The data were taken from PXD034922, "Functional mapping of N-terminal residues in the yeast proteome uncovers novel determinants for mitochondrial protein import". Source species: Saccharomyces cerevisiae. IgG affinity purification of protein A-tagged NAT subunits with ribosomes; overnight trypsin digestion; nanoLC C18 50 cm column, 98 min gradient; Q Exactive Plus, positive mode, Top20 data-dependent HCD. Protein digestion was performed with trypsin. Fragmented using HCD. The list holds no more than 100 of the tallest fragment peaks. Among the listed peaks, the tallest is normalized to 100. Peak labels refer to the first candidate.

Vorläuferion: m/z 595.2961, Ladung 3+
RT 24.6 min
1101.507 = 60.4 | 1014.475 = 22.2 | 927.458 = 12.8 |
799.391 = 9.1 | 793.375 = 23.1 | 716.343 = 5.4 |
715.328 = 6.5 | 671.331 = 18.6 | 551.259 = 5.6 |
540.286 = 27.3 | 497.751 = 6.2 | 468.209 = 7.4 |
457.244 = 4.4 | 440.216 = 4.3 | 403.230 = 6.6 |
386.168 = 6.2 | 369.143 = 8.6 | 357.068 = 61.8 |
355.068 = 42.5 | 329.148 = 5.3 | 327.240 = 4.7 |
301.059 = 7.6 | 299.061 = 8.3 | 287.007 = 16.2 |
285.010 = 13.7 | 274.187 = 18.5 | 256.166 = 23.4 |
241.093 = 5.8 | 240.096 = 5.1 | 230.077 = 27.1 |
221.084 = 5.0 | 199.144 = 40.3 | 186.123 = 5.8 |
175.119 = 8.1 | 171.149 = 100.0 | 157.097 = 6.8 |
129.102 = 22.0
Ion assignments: y1 175.12, y2 274.19, y3 403.23, y4 540.29, y5 671.33, y6 799.39, y8 1014.48, y9 1101.51, y9++ 551.26, y12++ 715.33, y14++ 793.38, b2 199.14, b3 256.17, a2 171.15, int VG-CO 129.10, int VG 157.10, int DN 230.08, int VDN 329.15, int GVDN 386.17
Candidate peptides:
  VVGVDNVSSQQMHEVR [high, 99%]
Modifications: none | Chemical formula: C73H122N24O26S | Calculated monoisotopic mass: 1782.8683 Da | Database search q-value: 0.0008 | Protein match: Large ribosomal subunit protein uL10 (RPP0, P05317) | Residues: 27-42 | Taxon: Saccharomyces cerevisiae | Cleavage: one end was not made by the enzyme | Order taken from the database: D5-V7, S9-Q10